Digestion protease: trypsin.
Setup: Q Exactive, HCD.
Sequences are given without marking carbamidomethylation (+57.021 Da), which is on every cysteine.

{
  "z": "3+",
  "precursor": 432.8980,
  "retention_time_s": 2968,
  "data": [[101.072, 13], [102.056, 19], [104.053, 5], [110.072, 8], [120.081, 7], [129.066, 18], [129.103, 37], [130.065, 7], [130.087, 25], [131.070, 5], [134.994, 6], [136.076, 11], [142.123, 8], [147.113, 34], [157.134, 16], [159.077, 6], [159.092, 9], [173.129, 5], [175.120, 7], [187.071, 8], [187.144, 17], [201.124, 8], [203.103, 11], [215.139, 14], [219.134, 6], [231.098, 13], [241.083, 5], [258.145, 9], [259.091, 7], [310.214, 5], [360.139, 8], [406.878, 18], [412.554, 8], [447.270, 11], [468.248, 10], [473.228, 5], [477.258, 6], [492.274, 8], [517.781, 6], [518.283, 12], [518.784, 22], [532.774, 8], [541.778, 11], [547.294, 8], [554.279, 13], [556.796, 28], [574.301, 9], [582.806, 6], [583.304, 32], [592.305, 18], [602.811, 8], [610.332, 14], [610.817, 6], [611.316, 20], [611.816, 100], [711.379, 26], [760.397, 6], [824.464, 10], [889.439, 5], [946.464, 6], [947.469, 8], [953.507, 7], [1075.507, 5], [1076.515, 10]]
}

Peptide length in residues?
It has 11 residues.

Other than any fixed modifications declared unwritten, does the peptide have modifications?
No modifications to list.

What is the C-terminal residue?
Residue: lysine (K).

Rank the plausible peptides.
LTEEITYGRSK - almost certain, 99%

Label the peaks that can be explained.
- y1, 147.113
- y4, 447.270
- y5, 610.332
- y6, 711.379
- y7, 824.464
- y8, 953.507
- y8++, 477.258
- y9++, 541.778
- y10++, 592.305
- b2, 215.139
- b4, 473.228
- y1-H2O, 129.103
- y1-NH3, 130.087
- y8-H2O++, 468.248
- y9-H2O++, 532.774
- b8-H2O, 889.439
- a2, 187.144
- int TEE, 360.139
- imm E, 102.056
- imm Y, 136.076

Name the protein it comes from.
UDP-glucuronosyltransferase 3A2 (Ugt3a2, Q8JZZ0), residues 95 to 105; it is shared, with other genes numbering 1.

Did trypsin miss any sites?
1 found, after R9.

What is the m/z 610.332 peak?
The ion y5 accounts for m/z 610.332: the last 5 residues (YGRSK), charge 1+.